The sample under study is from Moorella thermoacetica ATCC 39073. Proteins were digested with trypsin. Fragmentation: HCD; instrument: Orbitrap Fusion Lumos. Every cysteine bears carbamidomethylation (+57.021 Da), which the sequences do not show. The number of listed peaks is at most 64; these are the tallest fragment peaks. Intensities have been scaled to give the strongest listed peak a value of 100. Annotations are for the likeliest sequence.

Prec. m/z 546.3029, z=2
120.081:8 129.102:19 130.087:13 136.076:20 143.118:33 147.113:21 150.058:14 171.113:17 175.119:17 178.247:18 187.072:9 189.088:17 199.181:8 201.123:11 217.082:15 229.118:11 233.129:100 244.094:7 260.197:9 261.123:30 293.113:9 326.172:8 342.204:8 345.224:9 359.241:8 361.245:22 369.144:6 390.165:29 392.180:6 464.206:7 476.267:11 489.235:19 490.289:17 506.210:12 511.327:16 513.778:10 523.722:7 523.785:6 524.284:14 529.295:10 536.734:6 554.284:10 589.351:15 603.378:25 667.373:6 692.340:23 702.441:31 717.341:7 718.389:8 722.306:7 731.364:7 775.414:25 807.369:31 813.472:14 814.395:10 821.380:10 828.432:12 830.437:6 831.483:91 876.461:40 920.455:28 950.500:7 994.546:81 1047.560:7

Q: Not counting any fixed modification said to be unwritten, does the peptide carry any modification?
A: No modification to report.

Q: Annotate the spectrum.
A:
- y1, 147.113
- y2, 260.197
- y3, 361.245
- y4, 490.289
- y5, 603.378
- y6, 702.441
- y7, 831.483
- y8, 994.546
- b2, 261.123
- b3, 390.165
- b4, 489.235
- b6, 731.364
- y1-18, 129.102
- y1-17, 130.087
- y7-18, 813.472
- b7-18, 814.395
- a2, 233.129
- int EV-28, 201.123
- int EV, 229.118
- int YE, 293.113
- int EVI, 342.204
- int YEV, 392.180
- Imm-Y, 136.076

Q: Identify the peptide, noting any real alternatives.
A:
1. PYEVIETIK - almost certain, 99%

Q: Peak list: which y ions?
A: y1, y2, y3, y4, y5, y6, y7 and y8.

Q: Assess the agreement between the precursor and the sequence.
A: Expected m/z 546.3028; deviation +0.2 ppm.

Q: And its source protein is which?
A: NAD(P)-dependent iron-only hydrogenase diaphorase component flavoprotein (Moth_1718, Q2RHR9), residues 174 to 182 (other genes whose proteins hold it: 1).